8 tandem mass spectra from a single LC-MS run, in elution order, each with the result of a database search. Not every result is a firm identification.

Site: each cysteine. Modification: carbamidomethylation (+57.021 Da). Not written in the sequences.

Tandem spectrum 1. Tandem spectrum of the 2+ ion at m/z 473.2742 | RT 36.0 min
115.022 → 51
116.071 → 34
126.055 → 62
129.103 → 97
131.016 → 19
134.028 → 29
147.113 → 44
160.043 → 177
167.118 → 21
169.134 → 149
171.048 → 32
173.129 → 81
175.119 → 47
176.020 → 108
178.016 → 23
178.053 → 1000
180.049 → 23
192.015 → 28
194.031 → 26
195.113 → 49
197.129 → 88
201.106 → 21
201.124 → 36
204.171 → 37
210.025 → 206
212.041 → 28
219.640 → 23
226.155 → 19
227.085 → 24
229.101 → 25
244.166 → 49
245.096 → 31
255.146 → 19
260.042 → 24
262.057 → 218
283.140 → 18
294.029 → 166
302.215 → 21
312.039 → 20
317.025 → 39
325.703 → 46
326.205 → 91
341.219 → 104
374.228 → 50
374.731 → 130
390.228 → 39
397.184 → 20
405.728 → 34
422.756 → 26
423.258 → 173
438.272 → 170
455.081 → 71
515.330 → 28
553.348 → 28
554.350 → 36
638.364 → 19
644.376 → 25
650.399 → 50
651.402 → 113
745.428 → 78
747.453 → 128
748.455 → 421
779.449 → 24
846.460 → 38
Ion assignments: 173.129 -> a2, 175.119 -> y1, 201.124 -> b2, 515.330 -> y4, 644.376 -> y5, 745.428 -> y6, 846.460 -> y7
What it could be:
1. VTTELNIR	likely

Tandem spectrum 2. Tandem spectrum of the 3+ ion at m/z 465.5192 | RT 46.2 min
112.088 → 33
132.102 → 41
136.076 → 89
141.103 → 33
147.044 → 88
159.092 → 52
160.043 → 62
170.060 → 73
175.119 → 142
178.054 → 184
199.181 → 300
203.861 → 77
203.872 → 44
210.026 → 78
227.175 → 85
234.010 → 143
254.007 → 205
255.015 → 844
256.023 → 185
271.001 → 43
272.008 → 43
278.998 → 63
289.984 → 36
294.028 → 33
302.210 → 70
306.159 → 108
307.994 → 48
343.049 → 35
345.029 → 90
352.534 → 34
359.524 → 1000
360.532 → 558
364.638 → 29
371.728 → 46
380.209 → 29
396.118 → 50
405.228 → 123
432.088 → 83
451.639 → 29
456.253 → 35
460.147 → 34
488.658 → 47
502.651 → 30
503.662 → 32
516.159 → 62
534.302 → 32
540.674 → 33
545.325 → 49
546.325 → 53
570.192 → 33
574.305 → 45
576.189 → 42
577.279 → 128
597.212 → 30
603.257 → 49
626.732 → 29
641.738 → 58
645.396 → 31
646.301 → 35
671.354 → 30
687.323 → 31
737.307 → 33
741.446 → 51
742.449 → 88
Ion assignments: none made
What it could be: no peptide assigned

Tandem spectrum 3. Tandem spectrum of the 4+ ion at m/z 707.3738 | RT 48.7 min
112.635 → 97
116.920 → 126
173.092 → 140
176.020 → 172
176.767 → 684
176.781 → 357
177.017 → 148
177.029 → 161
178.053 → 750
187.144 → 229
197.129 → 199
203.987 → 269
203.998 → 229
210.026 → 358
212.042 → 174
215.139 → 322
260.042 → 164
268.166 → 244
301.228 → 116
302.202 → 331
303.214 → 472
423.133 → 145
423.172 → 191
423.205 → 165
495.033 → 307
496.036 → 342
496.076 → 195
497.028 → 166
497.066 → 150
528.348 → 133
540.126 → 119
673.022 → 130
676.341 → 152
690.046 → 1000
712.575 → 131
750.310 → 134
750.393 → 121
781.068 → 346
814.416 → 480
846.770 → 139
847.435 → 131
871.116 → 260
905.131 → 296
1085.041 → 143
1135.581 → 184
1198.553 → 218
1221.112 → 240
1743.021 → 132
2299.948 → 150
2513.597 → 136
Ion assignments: none made
What it could be: not identified

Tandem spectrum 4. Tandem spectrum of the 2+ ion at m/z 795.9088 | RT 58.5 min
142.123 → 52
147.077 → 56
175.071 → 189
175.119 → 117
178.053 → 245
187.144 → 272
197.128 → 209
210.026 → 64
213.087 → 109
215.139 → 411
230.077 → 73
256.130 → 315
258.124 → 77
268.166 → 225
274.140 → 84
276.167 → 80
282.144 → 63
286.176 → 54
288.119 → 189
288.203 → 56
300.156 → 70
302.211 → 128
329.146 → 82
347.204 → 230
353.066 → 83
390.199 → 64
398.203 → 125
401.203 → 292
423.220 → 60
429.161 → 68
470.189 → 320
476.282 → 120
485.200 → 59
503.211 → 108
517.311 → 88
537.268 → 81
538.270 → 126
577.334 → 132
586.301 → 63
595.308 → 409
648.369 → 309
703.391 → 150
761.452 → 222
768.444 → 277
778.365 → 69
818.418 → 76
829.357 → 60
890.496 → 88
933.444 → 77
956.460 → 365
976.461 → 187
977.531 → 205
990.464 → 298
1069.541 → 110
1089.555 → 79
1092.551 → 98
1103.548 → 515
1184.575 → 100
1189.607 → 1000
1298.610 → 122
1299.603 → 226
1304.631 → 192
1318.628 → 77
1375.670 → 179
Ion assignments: none made
What it could be: unknown

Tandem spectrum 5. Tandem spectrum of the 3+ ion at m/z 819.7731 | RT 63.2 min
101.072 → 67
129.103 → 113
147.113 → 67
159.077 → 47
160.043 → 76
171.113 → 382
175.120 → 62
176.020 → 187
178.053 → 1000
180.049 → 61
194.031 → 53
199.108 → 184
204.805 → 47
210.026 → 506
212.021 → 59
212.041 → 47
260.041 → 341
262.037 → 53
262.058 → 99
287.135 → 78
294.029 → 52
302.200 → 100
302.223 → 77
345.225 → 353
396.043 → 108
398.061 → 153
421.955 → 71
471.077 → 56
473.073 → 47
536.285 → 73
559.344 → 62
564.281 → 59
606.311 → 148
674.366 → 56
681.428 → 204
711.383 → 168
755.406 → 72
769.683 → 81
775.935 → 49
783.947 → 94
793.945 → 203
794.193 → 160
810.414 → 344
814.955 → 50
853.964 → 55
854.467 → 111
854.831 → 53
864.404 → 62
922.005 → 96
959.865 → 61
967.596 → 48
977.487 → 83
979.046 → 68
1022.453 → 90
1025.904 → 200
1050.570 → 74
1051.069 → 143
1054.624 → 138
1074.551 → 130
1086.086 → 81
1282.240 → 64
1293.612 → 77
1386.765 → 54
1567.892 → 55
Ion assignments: 101.072 -> imm(Q), 129.103 -> y1-H2O, 147.113 -> y1, 159.077 -> b2, 287.135 -> b3, 536.285 -> b12^2, 559.344 -> y5, 922.005 -> y18^2, 1050.570 -> y21^2, 1051.069 -> y21^2 13C, 1086.086 -> y22^2, 1386.765 -> y13
What it could be:
1. TGQAGSLSGSPKPFSPQLSAPITTK	likely

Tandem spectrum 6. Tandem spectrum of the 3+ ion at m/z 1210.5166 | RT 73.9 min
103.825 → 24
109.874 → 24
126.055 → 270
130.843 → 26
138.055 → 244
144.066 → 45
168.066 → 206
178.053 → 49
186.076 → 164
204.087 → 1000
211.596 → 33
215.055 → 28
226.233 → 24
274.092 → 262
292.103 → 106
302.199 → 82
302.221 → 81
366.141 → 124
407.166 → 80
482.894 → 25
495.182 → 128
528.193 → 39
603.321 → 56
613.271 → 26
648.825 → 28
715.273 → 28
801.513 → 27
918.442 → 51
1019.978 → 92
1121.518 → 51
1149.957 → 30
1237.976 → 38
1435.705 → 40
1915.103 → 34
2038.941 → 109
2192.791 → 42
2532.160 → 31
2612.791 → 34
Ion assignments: none made
What it could be: no reliable match

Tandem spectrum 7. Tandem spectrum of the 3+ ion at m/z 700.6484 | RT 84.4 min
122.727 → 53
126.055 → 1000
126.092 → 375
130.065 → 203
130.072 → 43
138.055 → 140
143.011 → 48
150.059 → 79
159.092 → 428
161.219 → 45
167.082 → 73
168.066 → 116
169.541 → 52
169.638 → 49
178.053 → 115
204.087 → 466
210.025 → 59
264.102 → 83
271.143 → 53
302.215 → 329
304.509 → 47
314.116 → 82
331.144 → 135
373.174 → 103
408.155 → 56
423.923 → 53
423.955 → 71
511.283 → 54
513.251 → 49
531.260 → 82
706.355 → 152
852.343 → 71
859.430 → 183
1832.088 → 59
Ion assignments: none made
What it could be: not identified

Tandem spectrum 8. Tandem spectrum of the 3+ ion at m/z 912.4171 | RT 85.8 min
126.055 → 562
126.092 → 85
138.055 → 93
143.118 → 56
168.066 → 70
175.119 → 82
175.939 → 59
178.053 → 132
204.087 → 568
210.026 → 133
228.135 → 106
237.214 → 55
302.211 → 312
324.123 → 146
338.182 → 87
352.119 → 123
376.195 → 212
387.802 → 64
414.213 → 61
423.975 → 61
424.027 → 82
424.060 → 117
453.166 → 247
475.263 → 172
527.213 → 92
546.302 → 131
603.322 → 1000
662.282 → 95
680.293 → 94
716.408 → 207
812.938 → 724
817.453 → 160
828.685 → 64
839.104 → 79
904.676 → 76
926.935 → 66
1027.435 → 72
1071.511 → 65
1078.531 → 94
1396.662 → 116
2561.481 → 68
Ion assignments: none made
What it could be: unassigned

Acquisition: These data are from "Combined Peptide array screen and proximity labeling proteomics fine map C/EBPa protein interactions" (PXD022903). Sample species: Homo sapiens. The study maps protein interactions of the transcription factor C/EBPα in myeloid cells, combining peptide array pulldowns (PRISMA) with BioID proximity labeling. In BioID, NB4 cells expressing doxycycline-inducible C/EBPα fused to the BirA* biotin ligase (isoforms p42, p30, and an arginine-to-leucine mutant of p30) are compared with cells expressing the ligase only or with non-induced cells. Conditions of this sample: strain: NB4; material: cells; extract: neutravidin pulldown of biotinylated proteins; method: BioID, label-free DDA, Q Exactive HF-X. The digestion used trypsin. Method used for fragmentation: HCD.